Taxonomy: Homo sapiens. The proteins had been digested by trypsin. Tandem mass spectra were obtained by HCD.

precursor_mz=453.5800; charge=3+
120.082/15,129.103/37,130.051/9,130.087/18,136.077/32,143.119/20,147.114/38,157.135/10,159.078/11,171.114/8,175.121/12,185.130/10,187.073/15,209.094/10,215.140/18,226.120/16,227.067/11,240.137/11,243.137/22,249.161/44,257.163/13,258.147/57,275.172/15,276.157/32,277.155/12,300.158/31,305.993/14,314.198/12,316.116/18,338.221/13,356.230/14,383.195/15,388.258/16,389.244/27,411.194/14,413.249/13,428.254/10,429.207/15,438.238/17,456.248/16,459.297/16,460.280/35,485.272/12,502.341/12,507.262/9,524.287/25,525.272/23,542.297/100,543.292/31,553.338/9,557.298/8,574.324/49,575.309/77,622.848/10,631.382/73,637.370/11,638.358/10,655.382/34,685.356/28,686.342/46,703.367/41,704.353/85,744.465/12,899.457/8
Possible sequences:
#1 NKLEGLEDALQ(deam)K (prob. 90%)
#2 NKLEGLEDALQK selected as M+1 (prob. 10%)
Deamidation and a 13C precursor both add about 1 Da.
Monoisotopic mass: 1357.7089 Da; Precursor error: +6.8 ppm; Matched intensity: 59%; Cleavages seen: 10 of 11; Observed mass: 1357.718 Da; Residues whose order the peaks leave open: K2-L3
Peaks accounted for (top candidate): 129.103 [y1-H2O], 130.087 [y1-NH3], 143.119 [internal GL-CO], 147.114 [y1], 157.135 [internal AL-CO], 159.078 [internal EG-CO], 171.114 [internal GL], 185.130 [internal AL], 187.073 [internal EG], 226.120 [b2-NH3], 243.137 [b4(2+)], 258.147 [y2-H2O], 276.157 [y2], 300.158 [internal LEG], 316.116 [internal EDA], 338.221 [b3-H2O], 356.230 [b3], 389.244 [y3], 428.254 [internal KLEG], 460.280 [y4], 485.272 [b4], 524.287 [b5-H2O], 525.272 [b5-NH3], 542.297 [b5], 557.298 [y5-H2O], 575.309 [y5], 622.848 [y11(2+)], 637.370 [b6-H2O], 638.358 [b6-NH3], 655.382 [b6], 686.342 [y6-H2O], 704.353 [y6], 899.457 [b8]